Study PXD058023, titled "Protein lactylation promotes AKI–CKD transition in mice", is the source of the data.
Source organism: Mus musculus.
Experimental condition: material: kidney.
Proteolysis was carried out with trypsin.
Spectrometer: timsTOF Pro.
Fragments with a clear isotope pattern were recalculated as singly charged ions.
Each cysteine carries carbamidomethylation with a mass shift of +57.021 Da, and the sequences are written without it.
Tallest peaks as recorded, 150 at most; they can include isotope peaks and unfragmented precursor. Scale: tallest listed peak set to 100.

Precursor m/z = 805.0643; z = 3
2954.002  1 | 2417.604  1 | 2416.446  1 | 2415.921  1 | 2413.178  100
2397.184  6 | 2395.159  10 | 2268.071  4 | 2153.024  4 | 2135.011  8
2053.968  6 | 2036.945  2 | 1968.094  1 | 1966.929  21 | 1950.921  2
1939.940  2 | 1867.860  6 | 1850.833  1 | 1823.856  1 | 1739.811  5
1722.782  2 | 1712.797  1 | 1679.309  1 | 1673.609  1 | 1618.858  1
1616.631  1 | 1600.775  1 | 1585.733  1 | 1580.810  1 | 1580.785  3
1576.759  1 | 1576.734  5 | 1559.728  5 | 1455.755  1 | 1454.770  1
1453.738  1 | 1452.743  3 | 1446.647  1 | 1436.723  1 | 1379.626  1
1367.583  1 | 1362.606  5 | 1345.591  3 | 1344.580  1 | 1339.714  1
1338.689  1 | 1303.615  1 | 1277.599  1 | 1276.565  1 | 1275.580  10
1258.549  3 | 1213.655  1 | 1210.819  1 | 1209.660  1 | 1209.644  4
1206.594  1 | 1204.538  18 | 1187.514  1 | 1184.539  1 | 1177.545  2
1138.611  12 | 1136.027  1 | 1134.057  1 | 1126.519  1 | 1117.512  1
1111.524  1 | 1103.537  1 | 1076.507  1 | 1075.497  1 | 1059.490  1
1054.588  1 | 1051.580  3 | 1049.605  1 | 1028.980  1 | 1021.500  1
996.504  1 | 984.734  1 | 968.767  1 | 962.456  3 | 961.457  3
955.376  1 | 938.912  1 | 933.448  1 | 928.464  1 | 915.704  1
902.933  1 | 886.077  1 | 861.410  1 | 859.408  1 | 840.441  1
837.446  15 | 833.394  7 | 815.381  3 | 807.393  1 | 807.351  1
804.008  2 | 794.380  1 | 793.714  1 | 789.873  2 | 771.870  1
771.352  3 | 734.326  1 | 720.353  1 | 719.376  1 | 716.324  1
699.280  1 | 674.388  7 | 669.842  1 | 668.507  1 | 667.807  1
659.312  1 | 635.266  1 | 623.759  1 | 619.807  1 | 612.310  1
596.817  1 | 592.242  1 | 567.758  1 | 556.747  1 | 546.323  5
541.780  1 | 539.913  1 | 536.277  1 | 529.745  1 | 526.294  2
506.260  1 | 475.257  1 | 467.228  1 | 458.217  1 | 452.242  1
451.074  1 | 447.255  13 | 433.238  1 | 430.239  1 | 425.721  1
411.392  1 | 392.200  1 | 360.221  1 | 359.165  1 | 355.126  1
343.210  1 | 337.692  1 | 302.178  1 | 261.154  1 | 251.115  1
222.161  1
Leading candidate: AHYGGFTVQNEASK[+86.0368]YQVSVNK (confidence 0.90)
PTMs: hydroxyisobutyrylation on K14; Molecular formula: C107H161N29O35; Mass error: +0.0 ppm; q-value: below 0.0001; Source protein: Fibrinogen beta chain (Fgb, Q8K0E8); Measured neutral mass: 2412.171 Da; Residues the ladder does not order: A1-Y3, G4-T7
Matched peaks:
* 261.154 = y2
* 337.692 = y6 2+
* 360.221 = y3
* 447.255 = y4
* 506.260 = int K[+86.0368]YQ
* 526.294 = y8 2+
* 529.745 = b10-NH3 2+
* 546.323 = y5
* 596.817 = y10-NH3 2+
* 669.842 = y11 2+
* 674.388 = y6
* 716.324 = b7-H2O
* 734.326 = b7
* 815.381 = b8-H2O
* 833.394 = b8
* 837.446 = y7
* 840.441 = y14 2+
* 861.410 = b15-H2O 2+
* 961.457 = b9
* 962.456 = b9 13C
* 1021.500 = y18 2+
* 1051.580 = y8
* 1075.497 = b10
* 1134.057 = b20 2+
* 1138.611 = y9
* 1187.514 = b11-NH3
* 1204.538 = b11
* 1209.644 = y10
* 1258.549 = b12-NH3
* 1275.580 = b12
* 1338.689 = y11
* 1344.580 = b13-H2O
* 1345.591 = b13-NH3
* 1362.606 = b13
* 1452.743 = y12
* 1453.738 = y12 13C
* 1559.728 = b14-NH3
* 1576.734 = b14
* 1580.785 = y13
* 1722.782 = b15-NH3
* 1739.811 = b15
* 1850.833 = b16-NH3
* 1867.860 = b16
* 1966.929 = b17
* 2036.945 = b18-NH3
* 2053.968 = b18
* 2135.011 = b19-H2O
* 2153.024 = b19
* 2413.178 = p